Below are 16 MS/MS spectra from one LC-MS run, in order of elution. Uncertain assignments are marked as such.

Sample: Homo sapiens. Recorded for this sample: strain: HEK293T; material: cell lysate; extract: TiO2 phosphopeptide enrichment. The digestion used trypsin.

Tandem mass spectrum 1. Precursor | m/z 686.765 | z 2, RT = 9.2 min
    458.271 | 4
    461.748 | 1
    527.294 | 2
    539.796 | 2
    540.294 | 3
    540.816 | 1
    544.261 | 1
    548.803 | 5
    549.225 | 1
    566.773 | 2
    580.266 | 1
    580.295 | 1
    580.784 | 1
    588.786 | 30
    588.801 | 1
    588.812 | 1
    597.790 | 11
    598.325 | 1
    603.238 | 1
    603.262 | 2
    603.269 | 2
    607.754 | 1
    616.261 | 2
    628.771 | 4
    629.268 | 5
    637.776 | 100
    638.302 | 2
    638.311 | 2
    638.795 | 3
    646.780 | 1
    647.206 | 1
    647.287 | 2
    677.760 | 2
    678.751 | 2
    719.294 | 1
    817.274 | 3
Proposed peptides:
- S(ph)RS(ph)RTS(ph)PVSR [0.40]
Fragment assignments: 458.271 [y4]; 603.262 [y9^2]; 647.206 [b4]; 527.294 [y5-H3PO4]; 549.225 [b4-H3PO4]; 817.274 [b6-H3PO4]; 637.776 [p-H3PO4^2]; 677.760 [p-H2O^2]

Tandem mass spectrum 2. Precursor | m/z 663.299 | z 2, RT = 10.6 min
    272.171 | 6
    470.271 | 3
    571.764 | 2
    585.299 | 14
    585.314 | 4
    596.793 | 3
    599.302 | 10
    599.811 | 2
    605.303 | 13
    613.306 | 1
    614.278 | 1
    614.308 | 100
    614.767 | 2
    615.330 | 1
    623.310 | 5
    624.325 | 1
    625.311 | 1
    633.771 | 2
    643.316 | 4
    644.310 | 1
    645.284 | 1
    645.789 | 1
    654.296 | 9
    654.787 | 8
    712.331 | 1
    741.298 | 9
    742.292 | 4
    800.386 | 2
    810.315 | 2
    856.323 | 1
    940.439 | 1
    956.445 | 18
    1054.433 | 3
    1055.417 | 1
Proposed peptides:
- IRAEN(deam)GT(ph)GSSPR [0.65]
Fragment assignments: 272.171 [y2]; 741.298 [y7]; 856.323 [y8]; 470.271 [b4]; 585.299 [b5]; 1054.433 [b10]; 643.316 [y7-H3PO4]; 956.445 [b10-H3PO4]; 614.308 [p-H3PO4^2]; 654.296 [p-H2O^2]; 654.787 [p-NH3^2]

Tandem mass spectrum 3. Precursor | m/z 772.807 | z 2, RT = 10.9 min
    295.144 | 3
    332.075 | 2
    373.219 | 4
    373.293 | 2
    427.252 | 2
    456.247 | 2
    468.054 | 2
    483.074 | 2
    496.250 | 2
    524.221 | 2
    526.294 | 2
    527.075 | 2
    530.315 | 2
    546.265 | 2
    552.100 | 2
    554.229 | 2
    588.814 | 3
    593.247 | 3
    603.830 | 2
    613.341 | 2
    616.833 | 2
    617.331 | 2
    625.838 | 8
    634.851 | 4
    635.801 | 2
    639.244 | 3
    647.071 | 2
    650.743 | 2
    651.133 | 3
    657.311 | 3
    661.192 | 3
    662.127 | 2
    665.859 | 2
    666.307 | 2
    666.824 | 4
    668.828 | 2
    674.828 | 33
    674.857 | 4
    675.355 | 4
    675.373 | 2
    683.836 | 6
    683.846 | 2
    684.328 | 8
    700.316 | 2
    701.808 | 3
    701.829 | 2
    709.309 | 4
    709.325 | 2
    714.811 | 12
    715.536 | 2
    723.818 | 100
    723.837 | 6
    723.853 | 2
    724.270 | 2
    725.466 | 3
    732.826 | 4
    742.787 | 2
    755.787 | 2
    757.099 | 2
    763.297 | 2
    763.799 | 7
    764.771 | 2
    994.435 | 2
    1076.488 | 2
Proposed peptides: unknown

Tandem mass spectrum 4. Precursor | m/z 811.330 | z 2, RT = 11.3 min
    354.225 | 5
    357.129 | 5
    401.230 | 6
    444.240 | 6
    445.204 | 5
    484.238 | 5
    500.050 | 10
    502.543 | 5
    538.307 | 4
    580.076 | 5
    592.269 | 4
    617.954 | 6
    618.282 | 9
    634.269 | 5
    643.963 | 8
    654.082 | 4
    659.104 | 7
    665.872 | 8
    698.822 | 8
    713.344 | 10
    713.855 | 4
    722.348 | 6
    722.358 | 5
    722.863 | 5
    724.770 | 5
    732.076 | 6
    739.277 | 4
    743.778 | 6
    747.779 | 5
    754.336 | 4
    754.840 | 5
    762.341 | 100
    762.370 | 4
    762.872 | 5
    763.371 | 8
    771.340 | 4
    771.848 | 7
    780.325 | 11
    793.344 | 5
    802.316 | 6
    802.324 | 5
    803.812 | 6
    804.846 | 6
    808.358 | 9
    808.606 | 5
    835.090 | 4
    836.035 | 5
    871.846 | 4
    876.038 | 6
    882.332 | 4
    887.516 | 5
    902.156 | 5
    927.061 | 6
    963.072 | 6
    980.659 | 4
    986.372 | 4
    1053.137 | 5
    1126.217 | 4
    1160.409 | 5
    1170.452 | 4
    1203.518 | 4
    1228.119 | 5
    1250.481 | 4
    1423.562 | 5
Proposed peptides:
- KRS(ph)PS(ph)PS(ph)PTPEAK [0.20]
- KRS(ph)PSPS(ph)PT(ph)PEAK [0.15]
Fragment assignments under the best match: 444.240 [y4]; 1170.452 [y10]; 354.225 [b3-H3PO4]; 618.282 [b5-H3PO4]; 882.332 [b7-H3PO4]; 1160.409 [b9-H2O]; 762.341 [p-H3PO4^2]; 802.316 [p-H2O^2]

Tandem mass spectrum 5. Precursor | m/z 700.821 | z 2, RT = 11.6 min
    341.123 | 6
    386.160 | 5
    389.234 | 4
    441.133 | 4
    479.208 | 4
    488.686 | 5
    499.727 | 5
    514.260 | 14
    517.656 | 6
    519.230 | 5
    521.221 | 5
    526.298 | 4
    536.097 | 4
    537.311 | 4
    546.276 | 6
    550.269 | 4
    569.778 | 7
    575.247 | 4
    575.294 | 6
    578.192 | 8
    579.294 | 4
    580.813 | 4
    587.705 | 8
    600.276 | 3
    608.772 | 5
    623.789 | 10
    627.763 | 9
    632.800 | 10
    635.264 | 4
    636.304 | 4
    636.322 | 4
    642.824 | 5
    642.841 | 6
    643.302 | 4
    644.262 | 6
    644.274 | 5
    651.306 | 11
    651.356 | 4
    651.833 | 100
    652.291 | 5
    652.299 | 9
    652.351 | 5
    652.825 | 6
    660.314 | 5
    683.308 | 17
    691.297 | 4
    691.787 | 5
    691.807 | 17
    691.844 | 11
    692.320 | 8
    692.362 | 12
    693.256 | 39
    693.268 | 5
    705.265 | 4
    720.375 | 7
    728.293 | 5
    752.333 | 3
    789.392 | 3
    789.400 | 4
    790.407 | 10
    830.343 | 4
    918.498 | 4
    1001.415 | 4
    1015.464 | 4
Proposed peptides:
- PSNSKS(ph)ETTLEK [0.70]
Fragment assignments: 389.234 [y3]; 720.375 [y6]; 1015.464 [y8]; 608.772 [y10^2]; 652.291 [y11^2]; 386.160 [b4]; 514.260 [b5]; 627.763 [b11^2]; 789.400 [y7-H3PO4]; 499.727 [y8-NH3^2]; 651.833 [p-H3PO4^2]; 691.807 [p-H2O^2]

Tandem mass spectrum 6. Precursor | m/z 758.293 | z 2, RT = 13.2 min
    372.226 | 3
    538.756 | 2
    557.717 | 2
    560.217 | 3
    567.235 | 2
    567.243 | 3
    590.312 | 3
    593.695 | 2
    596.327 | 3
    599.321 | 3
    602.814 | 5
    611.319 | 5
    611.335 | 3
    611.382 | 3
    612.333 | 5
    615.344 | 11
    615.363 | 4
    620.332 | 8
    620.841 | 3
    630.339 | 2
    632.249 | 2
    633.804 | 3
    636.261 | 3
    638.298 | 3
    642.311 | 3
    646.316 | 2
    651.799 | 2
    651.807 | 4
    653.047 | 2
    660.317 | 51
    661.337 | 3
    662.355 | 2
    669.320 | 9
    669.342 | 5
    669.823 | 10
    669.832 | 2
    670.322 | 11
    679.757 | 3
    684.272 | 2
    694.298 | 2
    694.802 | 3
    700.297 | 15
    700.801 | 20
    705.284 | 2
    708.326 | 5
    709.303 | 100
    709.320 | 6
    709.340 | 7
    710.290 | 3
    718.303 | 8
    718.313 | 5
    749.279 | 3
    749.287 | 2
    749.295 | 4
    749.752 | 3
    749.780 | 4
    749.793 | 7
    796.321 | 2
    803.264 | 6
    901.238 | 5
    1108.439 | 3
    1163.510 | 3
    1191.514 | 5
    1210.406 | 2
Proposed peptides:
- RS(ph)SRS(ph)S(ph)PELTR [0.25]
- RSS(ph)RS(ph)S(ph)PELTR [0.25]
- RS(ph)S(ph)RSS(ph)PELTR [0.05]
Fragment assignments under the best match: 615.344 [y5]; 567.243 [b4]; 901.238 [b6]; 372.226 [y3-NH3]; 636.261 [b5-H3PO4]; 803.264 [b6-H3PO4]; 709.303 [p-H3PO4^2]; 749.287 [p-H2O^2]; 749.780 [p-NH3^2]

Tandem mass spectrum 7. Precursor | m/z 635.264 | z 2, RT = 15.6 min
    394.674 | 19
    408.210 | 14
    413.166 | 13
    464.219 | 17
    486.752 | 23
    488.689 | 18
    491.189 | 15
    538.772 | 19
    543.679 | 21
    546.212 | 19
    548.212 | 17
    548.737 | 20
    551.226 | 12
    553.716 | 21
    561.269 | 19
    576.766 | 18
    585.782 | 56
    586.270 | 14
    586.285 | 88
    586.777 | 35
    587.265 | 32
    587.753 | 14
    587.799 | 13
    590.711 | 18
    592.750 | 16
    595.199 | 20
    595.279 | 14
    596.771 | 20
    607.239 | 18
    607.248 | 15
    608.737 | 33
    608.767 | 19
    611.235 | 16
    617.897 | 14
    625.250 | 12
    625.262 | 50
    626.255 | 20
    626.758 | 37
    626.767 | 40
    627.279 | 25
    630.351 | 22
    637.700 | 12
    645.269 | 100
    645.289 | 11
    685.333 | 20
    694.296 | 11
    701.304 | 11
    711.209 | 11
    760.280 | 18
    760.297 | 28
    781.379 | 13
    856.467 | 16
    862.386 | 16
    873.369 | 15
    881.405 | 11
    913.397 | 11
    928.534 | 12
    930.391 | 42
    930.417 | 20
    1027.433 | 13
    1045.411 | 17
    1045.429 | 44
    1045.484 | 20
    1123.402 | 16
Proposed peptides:
- SHDGLDGPTY(ph)K [0.99]
Fragment assignments: 491.189 [y3]; 645.269 [y5]; 760.297 [y6]; 873.369 [y7]; 930.391 [y8]; 1045.429 [y9]; 625.262 [b6]; 1123.402 [b10]; 1027.433 [y9-H2O]; 607.248 [b6-H2O]; 862.386 [b9-H2O]; 586.270 [p-H3PO4^2]; 626.255 [p-H2O^2]; 626.758 [p-NH3^2]

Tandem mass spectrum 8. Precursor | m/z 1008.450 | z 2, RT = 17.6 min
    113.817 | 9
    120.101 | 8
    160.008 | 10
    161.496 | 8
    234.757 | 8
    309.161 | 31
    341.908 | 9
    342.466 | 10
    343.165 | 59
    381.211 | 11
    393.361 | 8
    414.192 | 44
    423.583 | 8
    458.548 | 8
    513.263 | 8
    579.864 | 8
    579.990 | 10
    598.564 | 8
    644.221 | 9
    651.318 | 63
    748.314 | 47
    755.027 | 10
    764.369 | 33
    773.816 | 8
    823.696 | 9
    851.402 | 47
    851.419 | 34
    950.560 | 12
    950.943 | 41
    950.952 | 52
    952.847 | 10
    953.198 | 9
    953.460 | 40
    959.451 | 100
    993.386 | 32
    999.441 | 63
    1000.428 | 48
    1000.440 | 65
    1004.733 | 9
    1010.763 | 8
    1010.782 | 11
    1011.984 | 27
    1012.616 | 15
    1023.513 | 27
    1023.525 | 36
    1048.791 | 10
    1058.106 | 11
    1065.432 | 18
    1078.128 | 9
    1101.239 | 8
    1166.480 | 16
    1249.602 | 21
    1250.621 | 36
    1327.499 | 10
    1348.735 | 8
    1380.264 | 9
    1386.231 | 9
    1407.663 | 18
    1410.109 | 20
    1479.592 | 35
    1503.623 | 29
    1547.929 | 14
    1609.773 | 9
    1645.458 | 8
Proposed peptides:
- PTQSVS(ph)SPEATSGSTGSVEK [0.20]
- PTQSVSS(ph)PEATSGSTGSVEK [0.15]
Fragment assignments under the best match: 764.369 [y8]; 851.402 [y9]; 1023.513 [y11]; 1249.602 [y13]; 1503.623 [y15]; 414.192 [b4]; 513.263 [b5]; 993.386 [b9]; 309.161 [b3-H2O]; 1479.592 [b15-H2O]; 959.451 [p-H3PO4^2]; 999.441 [p-H2O^2]

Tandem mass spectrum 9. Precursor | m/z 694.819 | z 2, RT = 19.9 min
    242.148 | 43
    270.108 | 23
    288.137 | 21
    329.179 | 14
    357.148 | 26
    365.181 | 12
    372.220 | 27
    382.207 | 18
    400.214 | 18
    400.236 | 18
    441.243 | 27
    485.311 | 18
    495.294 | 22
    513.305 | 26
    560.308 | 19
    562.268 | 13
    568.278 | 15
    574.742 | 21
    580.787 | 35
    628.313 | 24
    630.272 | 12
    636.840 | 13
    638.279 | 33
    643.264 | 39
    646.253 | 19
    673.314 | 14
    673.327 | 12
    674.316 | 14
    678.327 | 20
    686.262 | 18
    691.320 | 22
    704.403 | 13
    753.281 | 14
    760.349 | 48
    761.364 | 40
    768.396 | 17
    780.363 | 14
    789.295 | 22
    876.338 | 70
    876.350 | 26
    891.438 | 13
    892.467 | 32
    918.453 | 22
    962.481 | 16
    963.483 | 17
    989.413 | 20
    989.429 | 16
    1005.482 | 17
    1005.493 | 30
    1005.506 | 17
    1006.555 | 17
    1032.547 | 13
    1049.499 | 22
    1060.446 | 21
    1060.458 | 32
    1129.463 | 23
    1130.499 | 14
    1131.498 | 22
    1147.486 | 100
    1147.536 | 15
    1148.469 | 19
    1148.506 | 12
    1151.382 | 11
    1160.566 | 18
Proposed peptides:
- LQSALSSSTS(ph)AEK [0.40]
- LQSALSS(ph)STSAEK [0.25]
- LQSALSSS(ph)TSAEK [0.20]
- LQSALSSST(ph)SAEK [0.15]
Fragment assignments under the best match: 789.295 [y7]; 876.338 [y8]; 989.413 [y9]; 1060.458 [y10]; 1147.486 [y11]; 638.279 [y12^2]; 242.148 [b2]; 329.179 [b3]; 400.214 [b4]; 513.305 [b5]; 691.320 [y7-H3PO4]; 891.438 [y9-H3PO4]; 962.481 [y10-H3PO4]; 1049.499 [y11-H3PO4]; 1129.463 [y11-H2O]; 382.207 [b4-H2O]; 495.294 [b5-H2O]; 372.220 [a4]; 963.483 [y10-H3PO4 M+1]

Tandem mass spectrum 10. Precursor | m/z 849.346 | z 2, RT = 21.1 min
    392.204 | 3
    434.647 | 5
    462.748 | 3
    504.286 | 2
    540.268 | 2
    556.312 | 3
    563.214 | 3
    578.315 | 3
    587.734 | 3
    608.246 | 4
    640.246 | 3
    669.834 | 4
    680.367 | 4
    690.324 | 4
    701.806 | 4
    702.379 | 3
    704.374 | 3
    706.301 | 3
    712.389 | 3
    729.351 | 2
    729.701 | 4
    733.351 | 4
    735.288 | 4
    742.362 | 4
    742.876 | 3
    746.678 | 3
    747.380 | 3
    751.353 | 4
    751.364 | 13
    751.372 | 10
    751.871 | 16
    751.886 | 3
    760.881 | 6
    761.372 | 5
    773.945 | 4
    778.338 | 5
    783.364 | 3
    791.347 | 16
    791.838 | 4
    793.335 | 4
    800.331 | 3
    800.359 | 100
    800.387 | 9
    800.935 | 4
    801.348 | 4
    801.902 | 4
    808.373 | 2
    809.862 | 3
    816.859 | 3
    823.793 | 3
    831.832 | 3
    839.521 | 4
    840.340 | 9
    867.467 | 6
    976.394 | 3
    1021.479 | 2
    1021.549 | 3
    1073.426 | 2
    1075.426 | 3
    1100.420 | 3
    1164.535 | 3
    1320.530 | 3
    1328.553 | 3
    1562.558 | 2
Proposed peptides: none found

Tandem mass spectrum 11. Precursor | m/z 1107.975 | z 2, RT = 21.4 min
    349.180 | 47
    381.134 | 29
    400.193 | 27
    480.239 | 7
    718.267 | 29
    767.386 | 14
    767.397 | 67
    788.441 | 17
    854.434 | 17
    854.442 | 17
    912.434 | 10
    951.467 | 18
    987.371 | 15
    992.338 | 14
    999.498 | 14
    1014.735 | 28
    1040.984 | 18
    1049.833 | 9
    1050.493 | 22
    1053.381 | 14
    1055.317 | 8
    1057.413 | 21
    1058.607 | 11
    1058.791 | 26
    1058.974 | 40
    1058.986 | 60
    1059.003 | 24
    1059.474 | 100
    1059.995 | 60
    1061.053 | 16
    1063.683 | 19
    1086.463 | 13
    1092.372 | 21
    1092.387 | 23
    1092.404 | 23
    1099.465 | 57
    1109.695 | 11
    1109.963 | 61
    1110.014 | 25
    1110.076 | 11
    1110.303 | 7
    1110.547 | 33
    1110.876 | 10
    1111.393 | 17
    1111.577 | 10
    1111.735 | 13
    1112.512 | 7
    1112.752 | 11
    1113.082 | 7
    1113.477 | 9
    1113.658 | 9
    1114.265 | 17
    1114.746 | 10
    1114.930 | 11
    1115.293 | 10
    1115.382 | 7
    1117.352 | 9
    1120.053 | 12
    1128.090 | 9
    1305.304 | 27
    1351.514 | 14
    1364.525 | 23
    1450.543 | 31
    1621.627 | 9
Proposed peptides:
- PAETPVATSPTATDS(ph)TSGDSSR [0.20]
- PAETPVATSPTATDSTS(ph)GDSSR [0.05]
Fragment assignments under the best match: 349.180 [y3]; 1092.387 [y10]; 767.397 [b8]; 854.434 [b9]; 951.467 [b10]; 1058.986 [p-H3PO4^2]; 1099.465 [p-NH3^2]

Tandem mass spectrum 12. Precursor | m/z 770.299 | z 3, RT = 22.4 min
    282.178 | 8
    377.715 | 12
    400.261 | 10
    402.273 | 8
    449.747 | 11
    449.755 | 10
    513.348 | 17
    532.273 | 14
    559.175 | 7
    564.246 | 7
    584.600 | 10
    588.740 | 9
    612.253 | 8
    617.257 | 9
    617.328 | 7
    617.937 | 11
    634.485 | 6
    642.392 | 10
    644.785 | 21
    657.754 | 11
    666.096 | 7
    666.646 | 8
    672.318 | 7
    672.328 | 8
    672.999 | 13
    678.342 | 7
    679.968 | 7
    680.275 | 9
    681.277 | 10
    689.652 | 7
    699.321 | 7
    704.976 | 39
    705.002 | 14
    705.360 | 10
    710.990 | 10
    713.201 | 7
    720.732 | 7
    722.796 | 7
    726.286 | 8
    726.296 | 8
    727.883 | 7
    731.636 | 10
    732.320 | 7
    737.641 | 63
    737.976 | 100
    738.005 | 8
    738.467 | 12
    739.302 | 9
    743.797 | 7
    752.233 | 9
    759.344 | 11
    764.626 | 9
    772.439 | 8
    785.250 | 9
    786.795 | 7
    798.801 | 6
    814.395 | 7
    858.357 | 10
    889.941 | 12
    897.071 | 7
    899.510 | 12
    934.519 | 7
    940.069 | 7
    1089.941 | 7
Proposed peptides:
- TAS(ph)ETRS(ph)EGS(ph)EYEEIPKR [0.10]
- T(ph)ASETRS(ph)EGS(ph)EYEEIPKR [0.10]
- T(ph)AS(ph)ETRS(ph)EGSEYEEIPKR [0.05]
- T(ph)AS(ph)ETRSEGS(ph)EYEEIPKR [0.05]
Fragment assignments under the best match: 400.261 [y3]; 513.348 [y4]; 642.392 [y5]; 532.273 [y8^2]; 726.286 [b6]; 720.732 [b12-H3PO4^2]; 785.250 [b13-H3PO4^2]; 737.641 [p-H3PO4^3]; 764.626 [p-NH3^3]; 737.976 [p-H3PO4^3 M+1]

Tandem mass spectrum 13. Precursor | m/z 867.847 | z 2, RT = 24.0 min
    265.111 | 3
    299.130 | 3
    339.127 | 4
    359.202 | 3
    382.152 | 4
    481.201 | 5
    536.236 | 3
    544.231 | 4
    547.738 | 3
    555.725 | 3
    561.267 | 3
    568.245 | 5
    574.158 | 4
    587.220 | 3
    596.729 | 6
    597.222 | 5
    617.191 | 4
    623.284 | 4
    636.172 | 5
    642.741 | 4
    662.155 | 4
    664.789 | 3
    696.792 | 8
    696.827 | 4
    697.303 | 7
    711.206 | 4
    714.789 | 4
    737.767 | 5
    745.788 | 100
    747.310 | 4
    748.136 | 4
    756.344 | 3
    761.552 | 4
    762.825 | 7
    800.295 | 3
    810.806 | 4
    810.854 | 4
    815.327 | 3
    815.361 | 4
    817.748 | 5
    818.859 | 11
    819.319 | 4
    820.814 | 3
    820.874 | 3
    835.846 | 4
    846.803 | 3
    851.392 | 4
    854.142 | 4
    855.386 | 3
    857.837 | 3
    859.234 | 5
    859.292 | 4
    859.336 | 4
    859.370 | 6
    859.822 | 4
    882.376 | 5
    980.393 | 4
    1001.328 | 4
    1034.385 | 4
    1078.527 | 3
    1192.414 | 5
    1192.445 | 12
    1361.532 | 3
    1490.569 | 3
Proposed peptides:
- LMPSNPDS(ph)GM(ox)YSPSR [0.30]
- LMPSNPDSGM(ox)YS(ph)PSR [0.20]
Fragment assignments under the best match: 359.202 [y3]; 756.344 [y6]; 1192.445 [y10]; 596.729 [y10^2]; 1490.569 [y13]; 745.788 [y13^2]; 882.376 [y8-H3PO4]; 547.738 [y10-H3PO4^2]; 696.792 [y13-H3PO4^2]; 623.284 [b6-NH3]; 818.859 [p-H3PO4^2]; 859.336 [p-NH3^2]

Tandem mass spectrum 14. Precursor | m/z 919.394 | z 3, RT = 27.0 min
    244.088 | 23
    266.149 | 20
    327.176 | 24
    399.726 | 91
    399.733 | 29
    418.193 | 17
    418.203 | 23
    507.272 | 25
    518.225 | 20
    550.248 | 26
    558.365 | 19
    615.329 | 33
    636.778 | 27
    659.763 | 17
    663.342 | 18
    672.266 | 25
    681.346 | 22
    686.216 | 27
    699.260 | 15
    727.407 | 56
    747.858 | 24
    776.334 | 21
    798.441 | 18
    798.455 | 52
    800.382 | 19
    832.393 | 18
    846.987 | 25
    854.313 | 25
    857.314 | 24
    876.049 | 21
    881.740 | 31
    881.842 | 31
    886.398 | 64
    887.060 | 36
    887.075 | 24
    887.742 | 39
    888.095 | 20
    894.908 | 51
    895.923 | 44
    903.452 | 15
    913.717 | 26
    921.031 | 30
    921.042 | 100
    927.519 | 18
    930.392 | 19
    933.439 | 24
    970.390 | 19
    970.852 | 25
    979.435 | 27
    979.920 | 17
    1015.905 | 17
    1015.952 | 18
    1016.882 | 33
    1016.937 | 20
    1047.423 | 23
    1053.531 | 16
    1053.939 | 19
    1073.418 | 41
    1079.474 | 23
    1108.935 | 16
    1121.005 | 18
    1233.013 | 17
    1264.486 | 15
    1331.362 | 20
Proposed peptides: unassigned

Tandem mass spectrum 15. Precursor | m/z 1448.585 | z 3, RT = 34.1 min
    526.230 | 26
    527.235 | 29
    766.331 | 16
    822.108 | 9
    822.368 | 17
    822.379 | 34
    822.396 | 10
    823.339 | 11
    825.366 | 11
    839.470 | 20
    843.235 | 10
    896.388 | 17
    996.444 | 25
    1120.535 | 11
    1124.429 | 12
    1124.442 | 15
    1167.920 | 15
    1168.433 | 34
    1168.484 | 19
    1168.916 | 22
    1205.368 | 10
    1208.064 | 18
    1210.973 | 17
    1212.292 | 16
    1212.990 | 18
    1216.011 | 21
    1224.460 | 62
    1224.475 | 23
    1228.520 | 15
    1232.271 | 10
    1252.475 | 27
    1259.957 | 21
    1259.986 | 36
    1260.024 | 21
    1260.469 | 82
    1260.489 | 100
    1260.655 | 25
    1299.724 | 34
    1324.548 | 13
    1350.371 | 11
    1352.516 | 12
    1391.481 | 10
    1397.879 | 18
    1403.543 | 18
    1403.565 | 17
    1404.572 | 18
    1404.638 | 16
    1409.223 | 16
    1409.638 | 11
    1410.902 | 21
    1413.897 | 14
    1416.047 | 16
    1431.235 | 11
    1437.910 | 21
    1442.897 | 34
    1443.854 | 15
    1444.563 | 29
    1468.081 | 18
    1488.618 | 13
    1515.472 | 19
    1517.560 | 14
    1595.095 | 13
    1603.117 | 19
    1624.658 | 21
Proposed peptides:
- GQDFEKSDHGSSQNTSM(ox)SSIYQNC(cam)AMEVLMS(ph)SC(cam)SQC(cam)R as its M+1 isotope [0.10]
- GQDFEKSDHGSSQNTSM(ox)SSIYQNC(cam)AMEVLMSS(ph)C(cam)SQC(cam)R as its M+1 isotope [0.10]
- GQDFEKSDHGSSQNTSMSSIYQNC(cam)AMEVLM(ox)S(ph)SC(cam)SQC(cam)R as its M+1 isotope [0.05]
- GQDFEKSDHGSSQNTSMSSIYQNC(cam)AM(ox)EVLMS(ph)SC(cam)SQC(cam)R as its M+1 isotope [0.05]
Fragment assignments under the best match: 1403.565 [b13]; 1216.011 [b22^2]; 1624.658 [b29^2]; 1404.572 [b13 M+1]

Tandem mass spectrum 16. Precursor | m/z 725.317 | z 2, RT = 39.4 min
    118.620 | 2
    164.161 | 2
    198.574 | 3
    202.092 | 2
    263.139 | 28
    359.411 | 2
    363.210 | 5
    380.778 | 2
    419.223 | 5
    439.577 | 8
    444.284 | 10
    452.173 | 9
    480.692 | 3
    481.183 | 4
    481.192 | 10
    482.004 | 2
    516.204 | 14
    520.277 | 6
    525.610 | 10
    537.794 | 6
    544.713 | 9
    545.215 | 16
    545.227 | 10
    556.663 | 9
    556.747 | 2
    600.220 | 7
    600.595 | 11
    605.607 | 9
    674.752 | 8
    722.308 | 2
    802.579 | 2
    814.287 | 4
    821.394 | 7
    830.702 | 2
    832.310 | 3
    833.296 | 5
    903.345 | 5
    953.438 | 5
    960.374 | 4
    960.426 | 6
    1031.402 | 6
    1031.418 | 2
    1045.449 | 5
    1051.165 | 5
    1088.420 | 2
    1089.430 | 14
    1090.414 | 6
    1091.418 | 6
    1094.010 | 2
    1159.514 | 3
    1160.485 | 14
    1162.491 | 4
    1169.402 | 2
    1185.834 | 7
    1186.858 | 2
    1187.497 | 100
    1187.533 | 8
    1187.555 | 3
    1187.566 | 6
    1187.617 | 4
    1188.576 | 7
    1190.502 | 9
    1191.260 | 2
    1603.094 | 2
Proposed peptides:
- RAY(ph)ETMAGAGVPF [0.99]
Fragment assignments: 263.139 [y2]; 419.223 [y4]; 600.220 [b4]; 832.310 [b6]; 903.345 [b7]; 452.173 [b7^2]; 960.374 [b8]; 480.692 [b8^2]; 1031.402 [b9]; 516.204 [b9^2]; 1088.420 [b10]; 544.713 [b10^2]; 1187.497 [b11]; 814.287 [b6-H2O]